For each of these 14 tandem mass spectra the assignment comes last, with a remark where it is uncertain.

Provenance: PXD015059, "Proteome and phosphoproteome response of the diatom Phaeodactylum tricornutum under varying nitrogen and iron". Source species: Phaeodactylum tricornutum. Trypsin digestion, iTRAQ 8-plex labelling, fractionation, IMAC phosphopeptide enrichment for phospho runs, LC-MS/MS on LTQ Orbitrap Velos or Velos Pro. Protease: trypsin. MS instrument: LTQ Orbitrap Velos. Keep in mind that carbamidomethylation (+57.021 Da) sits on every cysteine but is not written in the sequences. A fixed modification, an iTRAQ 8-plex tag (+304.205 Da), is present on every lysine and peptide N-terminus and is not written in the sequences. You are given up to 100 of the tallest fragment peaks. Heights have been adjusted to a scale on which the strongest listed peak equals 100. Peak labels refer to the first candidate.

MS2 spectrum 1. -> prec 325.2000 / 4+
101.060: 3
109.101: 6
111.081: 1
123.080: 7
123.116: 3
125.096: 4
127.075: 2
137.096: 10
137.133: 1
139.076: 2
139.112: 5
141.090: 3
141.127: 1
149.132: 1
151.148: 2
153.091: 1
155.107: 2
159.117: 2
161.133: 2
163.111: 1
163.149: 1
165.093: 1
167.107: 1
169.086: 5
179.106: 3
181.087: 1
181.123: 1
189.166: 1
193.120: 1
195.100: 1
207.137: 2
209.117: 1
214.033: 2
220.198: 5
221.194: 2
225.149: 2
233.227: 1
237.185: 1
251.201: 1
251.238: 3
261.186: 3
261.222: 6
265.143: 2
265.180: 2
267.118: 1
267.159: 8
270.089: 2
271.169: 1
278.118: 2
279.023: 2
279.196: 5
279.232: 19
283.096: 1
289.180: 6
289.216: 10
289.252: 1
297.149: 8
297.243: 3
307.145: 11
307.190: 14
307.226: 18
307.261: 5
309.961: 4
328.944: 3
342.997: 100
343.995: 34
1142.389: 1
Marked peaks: no assignments
Likeliest peptide: none found

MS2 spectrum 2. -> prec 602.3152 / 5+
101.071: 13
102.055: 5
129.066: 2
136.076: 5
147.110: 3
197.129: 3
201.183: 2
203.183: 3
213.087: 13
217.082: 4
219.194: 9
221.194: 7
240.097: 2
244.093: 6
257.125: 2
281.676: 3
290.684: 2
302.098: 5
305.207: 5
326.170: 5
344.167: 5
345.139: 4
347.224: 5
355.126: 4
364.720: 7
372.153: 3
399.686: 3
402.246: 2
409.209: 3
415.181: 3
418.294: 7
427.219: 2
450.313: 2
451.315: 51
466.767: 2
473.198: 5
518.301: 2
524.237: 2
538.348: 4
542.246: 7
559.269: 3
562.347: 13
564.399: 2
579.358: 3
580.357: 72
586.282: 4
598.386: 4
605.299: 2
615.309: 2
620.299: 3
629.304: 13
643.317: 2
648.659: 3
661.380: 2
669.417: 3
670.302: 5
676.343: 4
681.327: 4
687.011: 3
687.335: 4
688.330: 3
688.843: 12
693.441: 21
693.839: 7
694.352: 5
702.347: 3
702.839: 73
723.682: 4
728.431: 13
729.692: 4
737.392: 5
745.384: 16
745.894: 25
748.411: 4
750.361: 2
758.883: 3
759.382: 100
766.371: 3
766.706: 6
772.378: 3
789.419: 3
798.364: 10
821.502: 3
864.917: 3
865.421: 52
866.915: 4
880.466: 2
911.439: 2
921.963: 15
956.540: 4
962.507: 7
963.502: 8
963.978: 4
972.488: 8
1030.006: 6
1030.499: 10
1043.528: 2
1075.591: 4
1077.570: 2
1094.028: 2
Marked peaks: no assignments
Likeliest peptide: unassigned

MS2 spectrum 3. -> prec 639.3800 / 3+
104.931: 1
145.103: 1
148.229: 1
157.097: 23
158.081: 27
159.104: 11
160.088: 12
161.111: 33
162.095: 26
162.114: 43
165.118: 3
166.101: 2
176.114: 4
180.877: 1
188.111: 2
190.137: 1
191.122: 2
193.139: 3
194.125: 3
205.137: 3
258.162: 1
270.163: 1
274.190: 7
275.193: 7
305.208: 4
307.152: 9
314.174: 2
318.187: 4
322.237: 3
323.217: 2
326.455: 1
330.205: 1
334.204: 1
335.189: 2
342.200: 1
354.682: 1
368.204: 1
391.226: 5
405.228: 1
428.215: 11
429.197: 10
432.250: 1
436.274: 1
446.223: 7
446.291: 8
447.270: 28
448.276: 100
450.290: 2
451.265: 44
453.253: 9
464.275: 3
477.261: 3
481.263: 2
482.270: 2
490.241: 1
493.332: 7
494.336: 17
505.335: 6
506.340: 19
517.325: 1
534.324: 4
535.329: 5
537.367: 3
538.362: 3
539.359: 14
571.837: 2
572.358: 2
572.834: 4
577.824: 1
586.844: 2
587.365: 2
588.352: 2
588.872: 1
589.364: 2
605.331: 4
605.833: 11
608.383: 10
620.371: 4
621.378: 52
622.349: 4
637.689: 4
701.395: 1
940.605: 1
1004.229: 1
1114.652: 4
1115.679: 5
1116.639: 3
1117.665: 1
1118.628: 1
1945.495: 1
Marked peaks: no assignments
Likeliest peptide: no reliable match

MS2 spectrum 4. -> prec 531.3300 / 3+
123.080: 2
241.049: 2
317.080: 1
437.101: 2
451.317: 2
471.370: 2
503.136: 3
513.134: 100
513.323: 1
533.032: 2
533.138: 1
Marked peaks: no assignments
Likeliest peptide: unassigned

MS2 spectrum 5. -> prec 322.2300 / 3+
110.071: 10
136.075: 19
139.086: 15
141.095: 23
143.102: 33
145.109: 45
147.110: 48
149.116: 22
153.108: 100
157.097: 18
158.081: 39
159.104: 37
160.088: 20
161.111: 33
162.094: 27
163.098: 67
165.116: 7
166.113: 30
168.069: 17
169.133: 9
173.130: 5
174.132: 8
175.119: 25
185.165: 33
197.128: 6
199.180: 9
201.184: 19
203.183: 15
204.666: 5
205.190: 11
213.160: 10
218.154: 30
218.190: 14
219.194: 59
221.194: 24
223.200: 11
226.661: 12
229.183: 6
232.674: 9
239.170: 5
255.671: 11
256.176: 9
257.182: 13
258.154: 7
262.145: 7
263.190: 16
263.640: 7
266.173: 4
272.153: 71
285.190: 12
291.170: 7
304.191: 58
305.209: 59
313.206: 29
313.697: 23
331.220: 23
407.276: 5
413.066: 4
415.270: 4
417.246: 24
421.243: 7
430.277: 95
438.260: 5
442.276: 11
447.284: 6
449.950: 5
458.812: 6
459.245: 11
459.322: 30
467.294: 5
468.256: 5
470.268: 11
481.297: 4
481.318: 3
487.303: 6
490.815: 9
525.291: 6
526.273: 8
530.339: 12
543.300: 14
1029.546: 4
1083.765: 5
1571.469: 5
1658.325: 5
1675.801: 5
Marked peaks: no assignments
Likeliest peptide: unidentified

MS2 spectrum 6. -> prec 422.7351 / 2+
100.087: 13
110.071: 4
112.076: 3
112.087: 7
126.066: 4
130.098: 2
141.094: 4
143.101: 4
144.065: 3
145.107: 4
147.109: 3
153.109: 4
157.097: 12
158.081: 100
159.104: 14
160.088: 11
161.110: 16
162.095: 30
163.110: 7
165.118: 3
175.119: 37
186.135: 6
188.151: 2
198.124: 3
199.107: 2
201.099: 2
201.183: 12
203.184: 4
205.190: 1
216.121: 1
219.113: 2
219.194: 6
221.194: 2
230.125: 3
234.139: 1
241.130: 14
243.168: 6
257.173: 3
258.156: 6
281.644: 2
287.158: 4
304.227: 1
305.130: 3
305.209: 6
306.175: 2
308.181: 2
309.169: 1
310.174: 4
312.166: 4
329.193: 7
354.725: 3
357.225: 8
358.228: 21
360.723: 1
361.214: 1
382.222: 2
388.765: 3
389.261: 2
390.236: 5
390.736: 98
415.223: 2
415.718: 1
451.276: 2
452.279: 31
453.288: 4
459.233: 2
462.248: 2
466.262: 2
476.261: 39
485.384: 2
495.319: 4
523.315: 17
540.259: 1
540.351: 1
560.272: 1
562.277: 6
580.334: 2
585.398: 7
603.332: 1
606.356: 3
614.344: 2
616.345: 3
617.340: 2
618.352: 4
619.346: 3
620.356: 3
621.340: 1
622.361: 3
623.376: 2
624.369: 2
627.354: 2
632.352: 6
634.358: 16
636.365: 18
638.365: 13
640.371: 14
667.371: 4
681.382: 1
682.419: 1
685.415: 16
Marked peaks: no assignments
Likeliest peptide: unassigned

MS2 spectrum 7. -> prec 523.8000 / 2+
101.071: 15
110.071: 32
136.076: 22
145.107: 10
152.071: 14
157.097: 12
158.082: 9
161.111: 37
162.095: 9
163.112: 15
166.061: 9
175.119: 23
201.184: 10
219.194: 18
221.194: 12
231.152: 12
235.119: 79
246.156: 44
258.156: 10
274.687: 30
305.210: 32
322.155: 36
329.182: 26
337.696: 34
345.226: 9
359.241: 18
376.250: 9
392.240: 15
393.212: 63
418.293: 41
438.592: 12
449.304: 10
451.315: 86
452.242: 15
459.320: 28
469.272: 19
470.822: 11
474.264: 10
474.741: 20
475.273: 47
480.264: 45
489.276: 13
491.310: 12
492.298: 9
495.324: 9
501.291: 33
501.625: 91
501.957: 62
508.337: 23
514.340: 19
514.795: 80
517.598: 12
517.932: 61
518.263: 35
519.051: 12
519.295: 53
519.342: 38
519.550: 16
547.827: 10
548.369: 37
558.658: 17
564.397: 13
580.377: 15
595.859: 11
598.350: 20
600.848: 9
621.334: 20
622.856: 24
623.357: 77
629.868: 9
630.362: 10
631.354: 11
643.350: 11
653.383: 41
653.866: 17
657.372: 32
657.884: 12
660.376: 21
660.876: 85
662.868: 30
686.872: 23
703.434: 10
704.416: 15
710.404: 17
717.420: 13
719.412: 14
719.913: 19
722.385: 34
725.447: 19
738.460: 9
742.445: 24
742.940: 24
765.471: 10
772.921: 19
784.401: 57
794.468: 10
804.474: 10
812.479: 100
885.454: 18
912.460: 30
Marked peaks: no assignments
Likeliest peptide: unassigned

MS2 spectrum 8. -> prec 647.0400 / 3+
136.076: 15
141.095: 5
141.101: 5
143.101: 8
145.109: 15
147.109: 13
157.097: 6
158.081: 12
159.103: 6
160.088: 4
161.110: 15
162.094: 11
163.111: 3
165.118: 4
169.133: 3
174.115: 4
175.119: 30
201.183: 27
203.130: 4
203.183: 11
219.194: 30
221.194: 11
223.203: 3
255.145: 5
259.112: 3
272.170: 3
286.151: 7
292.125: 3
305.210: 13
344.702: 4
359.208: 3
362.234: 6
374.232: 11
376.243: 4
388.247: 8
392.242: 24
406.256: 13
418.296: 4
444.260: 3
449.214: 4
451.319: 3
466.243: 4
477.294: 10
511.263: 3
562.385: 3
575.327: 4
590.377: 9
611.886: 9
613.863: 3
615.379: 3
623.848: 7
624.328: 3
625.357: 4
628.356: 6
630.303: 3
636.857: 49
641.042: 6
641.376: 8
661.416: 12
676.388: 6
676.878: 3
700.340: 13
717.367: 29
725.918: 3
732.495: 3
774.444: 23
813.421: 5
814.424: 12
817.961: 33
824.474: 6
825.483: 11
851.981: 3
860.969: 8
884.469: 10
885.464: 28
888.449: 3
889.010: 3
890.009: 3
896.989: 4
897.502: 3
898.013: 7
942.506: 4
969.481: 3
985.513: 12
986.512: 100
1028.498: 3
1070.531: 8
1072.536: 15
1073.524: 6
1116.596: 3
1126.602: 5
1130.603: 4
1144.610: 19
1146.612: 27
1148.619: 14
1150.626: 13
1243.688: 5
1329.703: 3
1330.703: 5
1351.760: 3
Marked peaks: 175.119 (y1 +R); 272.170 (y2 +P); 359.208 (y3 +S); 717.367 (y6 +PNF); 575.327 (y7^2 +K); 1351.760 (y9 +TT); 676.388 (y9^2); 725.918 (y10^2 +V); 774.444 (y11^2 +P); 392.242 (b1 +S); 611.886 (b6^2); 255.145 (y2-17); 700.340 (y6-17); 825.483 (b10-18^2); 641.042 (precursor-18^3); 641.376 (precursor-17^3); 305.210 (whole tag)
Likeliest peptide: SPVTTKPNFSPR [probable, 85%]
Monoisotopic mass: 1938.1148 Da

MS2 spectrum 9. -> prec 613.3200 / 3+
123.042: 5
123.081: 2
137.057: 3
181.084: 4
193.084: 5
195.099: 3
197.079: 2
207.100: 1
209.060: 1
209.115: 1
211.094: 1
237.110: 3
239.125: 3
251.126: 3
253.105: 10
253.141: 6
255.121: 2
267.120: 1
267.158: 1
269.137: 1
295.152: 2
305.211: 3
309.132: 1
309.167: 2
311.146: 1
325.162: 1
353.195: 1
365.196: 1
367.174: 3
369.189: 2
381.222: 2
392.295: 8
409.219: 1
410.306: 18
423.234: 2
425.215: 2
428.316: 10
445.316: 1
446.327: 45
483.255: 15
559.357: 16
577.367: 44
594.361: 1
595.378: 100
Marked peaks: no assignments
Likeliest peptide: no reliable match

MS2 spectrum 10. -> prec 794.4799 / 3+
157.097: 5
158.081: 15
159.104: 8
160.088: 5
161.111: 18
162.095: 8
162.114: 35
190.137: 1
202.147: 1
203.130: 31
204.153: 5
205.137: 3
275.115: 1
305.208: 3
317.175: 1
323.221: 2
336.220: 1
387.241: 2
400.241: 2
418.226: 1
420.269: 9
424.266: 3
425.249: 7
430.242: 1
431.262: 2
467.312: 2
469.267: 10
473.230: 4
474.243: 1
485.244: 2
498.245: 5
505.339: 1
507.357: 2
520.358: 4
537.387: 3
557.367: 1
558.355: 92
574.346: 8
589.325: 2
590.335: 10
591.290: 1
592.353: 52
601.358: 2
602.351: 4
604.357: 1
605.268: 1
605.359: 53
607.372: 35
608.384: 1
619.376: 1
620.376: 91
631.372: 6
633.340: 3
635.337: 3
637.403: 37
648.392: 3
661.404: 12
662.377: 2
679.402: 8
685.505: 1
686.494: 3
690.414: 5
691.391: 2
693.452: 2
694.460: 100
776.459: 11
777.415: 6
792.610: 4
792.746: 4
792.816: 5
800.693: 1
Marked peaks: no assignments
Likeliest peptide: no confident match

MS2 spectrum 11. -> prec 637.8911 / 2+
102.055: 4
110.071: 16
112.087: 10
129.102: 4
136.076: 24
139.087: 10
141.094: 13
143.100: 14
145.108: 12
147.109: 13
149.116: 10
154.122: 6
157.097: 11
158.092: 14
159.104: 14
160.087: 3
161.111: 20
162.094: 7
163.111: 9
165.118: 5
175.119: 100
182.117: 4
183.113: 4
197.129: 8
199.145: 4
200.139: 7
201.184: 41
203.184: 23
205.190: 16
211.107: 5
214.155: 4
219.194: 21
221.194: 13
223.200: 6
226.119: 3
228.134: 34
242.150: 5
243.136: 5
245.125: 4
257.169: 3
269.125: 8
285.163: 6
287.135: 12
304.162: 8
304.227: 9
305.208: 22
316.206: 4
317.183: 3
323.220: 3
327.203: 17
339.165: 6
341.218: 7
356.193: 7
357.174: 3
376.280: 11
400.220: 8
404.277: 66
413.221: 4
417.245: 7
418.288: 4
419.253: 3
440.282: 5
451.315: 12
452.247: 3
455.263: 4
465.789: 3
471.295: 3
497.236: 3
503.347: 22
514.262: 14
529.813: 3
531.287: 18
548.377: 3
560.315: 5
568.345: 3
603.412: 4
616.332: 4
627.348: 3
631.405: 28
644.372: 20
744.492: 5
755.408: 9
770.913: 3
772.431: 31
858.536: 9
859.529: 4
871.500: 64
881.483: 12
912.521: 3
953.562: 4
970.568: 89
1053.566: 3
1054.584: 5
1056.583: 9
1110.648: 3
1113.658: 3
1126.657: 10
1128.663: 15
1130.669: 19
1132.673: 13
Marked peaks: 175.119 (y1 +R); 304.162 (y2 +E); 417.245 (y3 +L); 531.287 (y4 +N); 644.372 (y5 +I); 772.431 (y6 +Q); 871.500 (y7 +V); 404.277 (b1 +V); 503.347 (b2 +V); 631.405 (b3 +Q); 744.492 (b4 +I); 858.536 (b5 +N); 158.092 (y1-17); 287.135 (y2-17); 400.220 (y3-17); 514.262 (y4-17); 627.348 (y5-17); 755.408 (y6-17); 603.412 (a3); 339.165 (int NLE-18); 341.218 (int VQI); 356.193 (int QIN); 357.174 (int NLE); 455.263 (int VQIN); 102.055 (imm. E); 112.087 (imm. R-17)
Likeliest peptide: VVQINLER [confident, 98%]
Monoisotopic mass: 1273.7661 Da

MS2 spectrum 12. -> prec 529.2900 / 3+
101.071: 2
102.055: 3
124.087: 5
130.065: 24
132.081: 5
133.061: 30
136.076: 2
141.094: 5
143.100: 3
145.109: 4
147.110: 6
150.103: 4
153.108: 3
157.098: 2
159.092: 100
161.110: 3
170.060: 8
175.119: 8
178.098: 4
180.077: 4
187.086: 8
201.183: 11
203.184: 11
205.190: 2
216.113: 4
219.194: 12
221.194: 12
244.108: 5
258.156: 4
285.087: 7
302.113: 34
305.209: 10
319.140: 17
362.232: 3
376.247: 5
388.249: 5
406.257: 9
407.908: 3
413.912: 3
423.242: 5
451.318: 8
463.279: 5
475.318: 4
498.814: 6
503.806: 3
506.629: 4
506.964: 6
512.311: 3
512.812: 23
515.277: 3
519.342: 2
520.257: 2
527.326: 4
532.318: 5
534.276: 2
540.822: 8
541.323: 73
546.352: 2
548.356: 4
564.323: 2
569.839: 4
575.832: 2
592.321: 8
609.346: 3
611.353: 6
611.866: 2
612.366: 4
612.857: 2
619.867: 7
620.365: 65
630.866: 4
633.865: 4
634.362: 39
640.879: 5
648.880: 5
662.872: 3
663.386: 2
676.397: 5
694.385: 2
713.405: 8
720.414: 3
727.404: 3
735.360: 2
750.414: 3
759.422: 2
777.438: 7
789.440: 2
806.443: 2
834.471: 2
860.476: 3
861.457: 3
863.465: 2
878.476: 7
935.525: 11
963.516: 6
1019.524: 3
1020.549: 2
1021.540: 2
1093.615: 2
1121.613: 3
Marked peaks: 133.061 (y1 +N); 319.140 (y2 +W); 406.257 (b1 +T); 463.279 (b2 +G); 592.321 (b3 +E); 512.812 (b4^2 +K); 541.323 (b5^2 +G); 634.362 (b6^2 +W); 727.404 (b7^2 +W); 302.113 (y2-17); 503.806 (b4-18^2); 532.318 (b5-18^2); 564.323 (a3); 216.113 (int GW-28); 244.108 (int GW); 102.055 (imm. E); 159.092 (imm. W); 305.209 (whole tag)
Likeliest peptide: TGEKGWWN [probable, 90%]
Monoisotopic mass: 1584.8510 Da

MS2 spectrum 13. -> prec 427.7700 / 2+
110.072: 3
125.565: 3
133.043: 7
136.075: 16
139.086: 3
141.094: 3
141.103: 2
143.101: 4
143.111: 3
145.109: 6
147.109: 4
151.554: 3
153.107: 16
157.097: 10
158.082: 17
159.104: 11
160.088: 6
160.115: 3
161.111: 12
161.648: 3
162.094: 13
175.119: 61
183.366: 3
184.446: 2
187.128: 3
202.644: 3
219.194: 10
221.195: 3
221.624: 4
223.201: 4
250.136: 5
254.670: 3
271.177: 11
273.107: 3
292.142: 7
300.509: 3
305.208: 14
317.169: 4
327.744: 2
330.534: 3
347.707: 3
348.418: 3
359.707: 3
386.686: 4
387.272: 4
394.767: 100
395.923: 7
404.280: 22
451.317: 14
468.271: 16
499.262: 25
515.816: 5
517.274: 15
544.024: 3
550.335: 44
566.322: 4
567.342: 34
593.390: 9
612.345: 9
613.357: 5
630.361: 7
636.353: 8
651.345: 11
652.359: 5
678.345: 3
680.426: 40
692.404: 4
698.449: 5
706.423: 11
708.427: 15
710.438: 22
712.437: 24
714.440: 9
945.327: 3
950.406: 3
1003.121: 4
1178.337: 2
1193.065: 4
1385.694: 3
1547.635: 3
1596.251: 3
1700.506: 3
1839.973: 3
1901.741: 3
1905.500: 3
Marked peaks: no assignments
Likeliest peptide: no confident match

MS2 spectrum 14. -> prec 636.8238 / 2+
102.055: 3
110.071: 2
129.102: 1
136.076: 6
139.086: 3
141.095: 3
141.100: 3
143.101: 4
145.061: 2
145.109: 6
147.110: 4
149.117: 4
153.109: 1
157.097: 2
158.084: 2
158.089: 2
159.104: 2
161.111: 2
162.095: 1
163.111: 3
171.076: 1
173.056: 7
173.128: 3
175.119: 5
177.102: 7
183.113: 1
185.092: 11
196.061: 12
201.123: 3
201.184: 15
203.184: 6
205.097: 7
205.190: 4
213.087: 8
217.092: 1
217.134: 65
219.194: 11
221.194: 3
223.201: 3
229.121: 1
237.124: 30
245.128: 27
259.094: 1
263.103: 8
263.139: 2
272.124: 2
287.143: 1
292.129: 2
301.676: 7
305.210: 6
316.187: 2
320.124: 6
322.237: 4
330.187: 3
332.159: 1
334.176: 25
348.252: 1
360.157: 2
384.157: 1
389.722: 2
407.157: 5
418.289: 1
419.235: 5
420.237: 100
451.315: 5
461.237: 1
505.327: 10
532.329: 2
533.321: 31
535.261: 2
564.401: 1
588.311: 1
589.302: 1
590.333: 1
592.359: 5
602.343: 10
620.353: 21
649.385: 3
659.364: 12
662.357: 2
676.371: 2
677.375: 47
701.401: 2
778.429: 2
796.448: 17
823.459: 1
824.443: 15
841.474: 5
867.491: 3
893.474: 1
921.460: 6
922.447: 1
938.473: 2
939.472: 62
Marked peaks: 237.124 (y2 +FA); 334.176 (y3 +P); 420.237 (b1 +D); 533.321 (b2 +L); 620.353 (b3 +S); 677.375 (b4 +G); 824.443 (b5 +F); 939.472 (b6 +D); 602.343 (b3-18); 659.364 (b4-18); 921.460 (b6-18); 505.327 (a2); 592.359 (a3); 649.385 (a4); 796.448 (a5); 145.061 (int SG); 173.128 (int LS-28); 177.102 (int GF-28); 183.113 (int LS-18); 185.092 (int DP-28); 201.123 (int LS); 205.097 (int GF); 213.087 (int DP); 217.134 (int PF-28); 245.128 (int PF); 263.103 (int FD); 292.129 (int SGF); 320.124 (int GFD); 360.157 (int FDP); 407.157 (int SGFD); 305.210 (whole tag)
Likeliest peptide: DLSGFDPFA [probable, 90%]
Monoisotopic mass: 1271.6341 Da